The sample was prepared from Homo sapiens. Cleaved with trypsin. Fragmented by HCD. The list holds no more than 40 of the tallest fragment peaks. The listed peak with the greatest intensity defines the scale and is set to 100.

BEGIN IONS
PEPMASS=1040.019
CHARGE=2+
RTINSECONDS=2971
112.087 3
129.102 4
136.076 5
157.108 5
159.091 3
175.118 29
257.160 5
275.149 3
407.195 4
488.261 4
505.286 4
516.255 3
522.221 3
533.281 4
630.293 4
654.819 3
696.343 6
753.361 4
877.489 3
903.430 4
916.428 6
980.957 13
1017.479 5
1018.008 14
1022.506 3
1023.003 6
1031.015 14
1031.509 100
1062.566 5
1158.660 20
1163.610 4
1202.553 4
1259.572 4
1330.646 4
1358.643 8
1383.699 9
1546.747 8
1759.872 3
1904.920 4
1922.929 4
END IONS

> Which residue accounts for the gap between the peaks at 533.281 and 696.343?
The gap equals 163.062 and corresponds to tyrosine (Y), which has a residue mass of 163.063.

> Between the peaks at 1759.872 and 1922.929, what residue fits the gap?
The step is 163.057; tyrosine (Y) has residue mass 163.063 and matches it.

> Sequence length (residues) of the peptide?
The peptide is 18 residues long.

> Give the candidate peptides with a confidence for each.
RYNVYGYTGQGVFSNVVR [99%]

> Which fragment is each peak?
imm(R-NH3) 112.087
imm(Y) 136.076
y1-H2O 157.108
y1 175.118
y2-NH3 257.160
a4 505.286
b4-NH3 516.255
b4 533.281
b11 2+ 630.293
b5 696.343
b6 753.361
y8 877.489
b16 2+ 903.430
b7 916.428
b8 1017.479
p-H2O 2+ 1031.015
p-NH3 2+ 1031.509
y10 1062.566
y11 1163.610
b10 1202.553
b11 1259.572
a12 1330.646
b12 1358.643
y13 1383.699
y14 1546.747
y16 1759.872
b17 1904.920
y17 1922.929